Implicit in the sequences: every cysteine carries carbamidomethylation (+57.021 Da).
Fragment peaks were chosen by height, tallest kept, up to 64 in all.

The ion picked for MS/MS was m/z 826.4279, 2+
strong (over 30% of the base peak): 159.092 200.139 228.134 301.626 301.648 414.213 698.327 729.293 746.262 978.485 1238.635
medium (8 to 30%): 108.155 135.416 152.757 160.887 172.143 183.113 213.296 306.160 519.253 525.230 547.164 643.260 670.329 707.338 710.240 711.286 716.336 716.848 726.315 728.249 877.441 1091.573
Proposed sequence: NLWFLTGITSWGEK, 0.99
Modifications: none; Formula: C79H114N18O21; Monoisotopic mass: 1650.8406 Da; Precursor mass error: +0.4 ppm; Intensity explained: 44%; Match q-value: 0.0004; Residues the ladder does not order: N1-L2, G7-I8, T9-S10, W11-K14
Fragment matches:
519.253 → y4+
707.338 → y6+ +TS
877.441 → y8+ +GI
978.485 → y9+ +T
1091.573 → y10+ +L
1238.635 → y11+ +F
228.134 → b2+ +NL
414.213 → b3+ +W
200.139 → a2+
159.092 → imm. W

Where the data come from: The sample was obtained from Xenopus laevis. The study characterises the protein composition of calvaria (frontoparietal) bone from metamorphic Xenopus laevis tadpoles, to compare variation between sister proteins produced by gene duplication. Bone matrix proteins were extracted sequentially with guanidine (E1) and then EDTA (E2) and analysed by shotgun proteomics. Enzyme: trypsin. Data were collected on Q Exactive HF-X. Processing: isotope clusters collapsed and converted to charge 1; other peaks left as measured.